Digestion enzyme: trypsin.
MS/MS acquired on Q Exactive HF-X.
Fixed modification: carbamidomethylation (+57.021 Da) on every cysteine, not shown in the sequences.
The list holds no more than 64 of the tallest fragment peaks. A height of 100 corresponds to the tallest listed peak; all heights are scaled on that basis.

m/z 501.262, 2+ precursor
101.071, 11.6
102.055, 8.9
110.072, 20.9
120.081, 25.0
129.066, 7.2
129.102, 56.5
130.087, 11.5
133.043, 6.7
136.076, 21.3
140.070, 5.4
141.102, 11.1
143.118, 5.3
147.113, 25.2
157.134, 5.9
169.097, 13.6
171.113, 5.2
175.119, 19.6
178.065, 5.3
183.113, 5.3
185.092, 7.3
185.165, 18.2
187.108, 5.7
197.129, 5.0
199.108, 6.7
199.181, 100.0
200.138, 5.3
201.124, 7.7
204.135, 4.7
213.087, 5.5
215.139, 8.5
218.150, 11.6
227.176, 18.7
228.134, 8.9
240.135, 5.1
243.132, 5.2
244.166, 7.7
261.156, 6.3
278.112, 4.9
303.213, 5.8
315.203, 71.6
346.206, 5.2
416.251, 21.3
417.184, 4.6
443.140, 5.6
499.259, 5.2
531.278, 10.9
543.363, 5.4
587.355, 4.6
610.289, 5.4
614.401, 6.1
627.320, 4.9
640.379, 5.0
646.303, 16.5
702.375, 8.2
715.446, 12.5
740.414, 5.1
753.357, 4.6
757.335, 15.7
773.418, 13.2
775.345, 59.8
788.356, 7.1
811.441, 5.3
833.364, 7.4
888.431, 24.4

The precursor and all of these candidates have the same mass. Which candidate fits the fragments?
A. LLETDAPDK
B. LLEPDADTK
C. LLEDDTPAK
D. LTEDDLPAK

C, LLEDDTPAK.

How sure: 99%
Fragment matches: 199.181 is a2, 315.203 is y3, 775.345 is y7, 129.102 is y1-H2O, 147.113 is y1, 888.431 is y8, 416.251 is y4, 227.176 is b2, 646.303 is y6, 757.335 is y7-H2O, 169.097 is internal PA, 218.150 is y2, 130.087 is y1-NH3, 141.102 is internal PA-CO, 531.278 is y5, 102.055 is immonium E, 215.139 is internal LE-CO, 201.124 is y2-NH3, 199.108 is internal TP, 200.138 is y2-H2O, 171.113 is internal TP-CO, 243.132 is internal LE
Looks chimeric with: GAVADIQGAAK [z=2] - 129.066 is b2, 228.134 is b3, 346.206 is y4, 587.355 is y6, 702.375 is y7, 773.418 is y8